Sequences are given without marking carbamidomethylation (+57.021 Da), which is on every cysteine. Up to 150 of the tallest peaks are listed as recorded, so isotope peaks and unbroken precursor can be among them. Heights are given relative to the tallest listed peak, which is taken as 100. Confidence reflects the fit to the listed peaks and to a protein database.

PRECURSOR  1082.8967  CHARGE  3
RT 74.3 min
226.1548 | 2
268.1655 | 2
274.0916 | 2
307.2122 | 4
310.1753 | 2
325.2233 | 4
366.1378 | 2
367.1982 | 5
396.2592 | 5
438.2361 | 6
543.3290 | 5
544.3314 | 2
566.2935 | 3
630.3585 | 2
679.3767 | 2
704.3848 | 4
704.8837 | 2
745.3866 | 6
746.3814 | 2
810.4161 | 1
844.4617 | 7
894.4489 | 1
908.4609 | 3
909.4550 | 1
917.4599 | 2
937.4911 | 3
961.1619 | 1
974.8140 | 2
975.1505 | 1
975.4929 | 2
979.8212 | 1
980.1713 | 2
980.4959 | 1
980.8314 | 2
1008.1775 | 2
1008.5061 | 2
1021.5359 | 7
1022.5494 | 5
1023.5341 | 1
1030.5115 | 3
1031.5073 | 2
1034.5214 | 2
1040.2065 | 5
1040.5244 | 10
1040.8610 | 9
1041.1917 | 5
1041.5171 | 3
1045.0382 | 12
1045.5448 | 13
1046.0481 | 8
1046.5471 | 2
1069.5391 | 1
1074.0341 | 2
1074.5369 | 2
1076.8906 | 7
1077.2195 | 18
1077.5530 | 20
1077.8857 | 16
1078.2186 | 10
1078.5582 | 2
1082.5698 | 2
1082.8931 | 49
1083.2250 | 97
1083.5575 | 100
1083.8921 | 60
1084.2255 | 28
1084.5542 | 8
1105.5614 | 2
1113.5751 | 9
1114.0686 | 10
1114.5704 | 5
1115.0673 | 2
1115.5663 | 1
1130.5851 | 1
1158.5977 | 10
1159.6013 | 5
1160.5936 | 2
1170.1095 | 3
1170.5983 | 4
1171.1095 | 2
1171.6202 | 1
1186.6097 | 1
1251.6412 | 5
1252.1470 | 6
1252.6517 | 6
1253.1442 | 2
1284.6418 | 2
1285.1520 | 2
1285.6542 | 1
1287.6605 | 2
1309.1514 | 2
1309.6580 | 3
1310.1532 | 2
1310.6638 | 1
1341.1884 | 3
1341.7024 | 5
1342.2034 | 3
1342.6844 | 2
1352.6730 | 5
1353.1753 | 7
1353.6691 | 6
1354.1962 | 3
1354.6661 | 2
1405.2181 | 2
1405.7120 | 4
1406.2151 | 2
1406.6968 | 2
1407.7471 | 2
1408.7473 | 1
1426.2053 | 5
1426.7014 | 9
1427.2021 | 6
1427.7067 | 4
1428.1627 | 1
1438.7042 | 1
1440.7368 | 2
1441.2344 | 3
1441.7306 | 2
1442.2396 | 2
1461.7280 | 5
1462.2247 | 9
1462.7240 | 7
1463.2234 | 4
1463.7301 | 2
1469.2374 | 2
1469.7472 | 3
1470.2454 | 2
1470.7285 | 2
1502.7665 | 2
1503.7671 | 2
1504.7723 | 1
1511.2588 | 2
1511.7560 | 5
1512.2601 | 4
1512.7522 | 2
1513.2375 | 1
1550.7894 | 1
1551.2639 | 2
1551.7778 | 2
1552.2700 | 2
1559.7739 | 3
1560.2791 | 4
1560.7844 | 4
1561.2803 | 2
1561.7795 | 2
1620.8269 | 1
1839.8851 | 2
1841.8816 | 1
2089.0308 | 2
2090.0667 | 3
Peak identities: y2 310.1753 | y3 367.1982 | y4 438.2361 | y5 566.2935 | y6 679.3767 | y12 1251.6412 | y13 1407.7471 | y13++ 704.3848 | y15++ 810.4161 | y19++ 1045.0382 | y20++ 1113.5751 | y21++ 1170.1095 | y23++ 1309.1514 | y24++ 1352.6730 | y25++ 1426.2053 | y26++ 1461.7280 | y26+++ 974.8140 | y27++ 1511.2588 | y28++ 1559.7739 | b2 226.1548 | b3 325.2233 | b4 396.2592 | b5 543.3290 | b6 630.3585 | b7 745.3866 | b8 908.4609 | b9 1021.5359 | b10 1158.5977 | b16 1839.8851 | b23++ 1284.6418 | b24++ 1341.1884 | b25++ 1405.2181 | b26++ 1440.7368 | b27++ 1469.2374 | b28++ 1550.7894 | y27-NH3++ 1502.7665 | y28-NH3++ 1551.2639 | b3-H2O 307.2122 | precursor-H2O+++ 1076.8906 | precursor-NH3+++ 1077.2195 | precursor+++ 1082.8931 | internal PVA 268.1655 | b5 isotope 544.3314 | y13++ isotope 704.8837 | y26+++ isotope 975.1505 | y26+++ 2nd isotope 975.4929 | y19++ isotope 1045.5448 | y19++ 2nd isotope 1046.0481 | y19++ 3rd isotope 1046.5471 | precursor-NH3+++ isotope 1077.5530 | precursor-NH3+++ 2nd isotope 1077.8857 | precursor-NH3+++ 3rd isotope 1078.2186 | precursor+++ isotope 1083.2250 | precursor+++ 2nd isotope 1083.5575 | precursor+++ 3rd isotope 1083.8921 | y20++ isotope 1114.0686 | y20++ 2nd isotope 1114.5704 | y20++ 3rd isotope 1115.0673 | b10 isotope 1159.6013 | y12 isotope 1252.6517 | b23++ isotope 1285.1520 | b23++ 2nd isotope 1285.6542 | y23++ isotope 1309.6580 | y23++ 2nd isotope 1310.1532 | y23++ 3rd isotope 1310.6638 | y24++ isotope 1353.1753 | y24++ 2nd isotope 1353.6691 | b25++ isotope 1405.7120 | b25++ 2nd isotope 1406.2151 | y13 isotope 1408.7473 | y25++ isotope 1426.7014 | y25++ 2nd isotope 1427.2021 | y25++ 3rd isotope 1427.7067 | b26++ isotope 1441.2344 | b26++ 2nd isotope 1441.7306 | b26++ 3rd isotope 1442.2396 | y26++ isotope 1462.2247 | y26++ 2nd isotope 1462.7240 | y26++ 3rd isotope 1463.2234 | b27++ isotope 1469.7472 | b27++ 2nd isotope 1470.2454 | y27++ isotope 1511.7560 | y27++ 2nd isotope 1512.2601 | y27++ 3rd isotope 1512.7522 | y28-NH3++ isotope 1551.7778 | y28-NH3++ 2nd isotope 1552.2700 | y28++ isotope 1560.2791 | y28++ 2nd isotope 1560.7844 | y28++ 3rd isotope 1561.2803
Best hit: KPVAFSDYIHPVCLPDRETAASLLQAGYK
Reliability: confident
Other candidates: none in contention
PTMs: only the fixed ones; Theoretical neutral mass: 3245.6543 Da; Explained intensity: 80%; Bond coverage: 19 of 28; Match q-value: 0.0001; Protein: Prothrombin (F2, P00734); Residues: 470-498; Organism: Homo sapiens; Order not shown by the fragments: P11-L14, P15-D16, E18-L23

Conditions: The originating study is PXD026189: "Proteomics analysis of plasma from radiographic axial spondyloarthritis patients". Organism: Homo sapiens. Sample details: material: depleted plasma; time: baseline; treatment: none (pre-treatment); clinical group: axial spondyloarthritis, responder. The sample was digested using trypsin. Spectrometer: Q Exactive HF.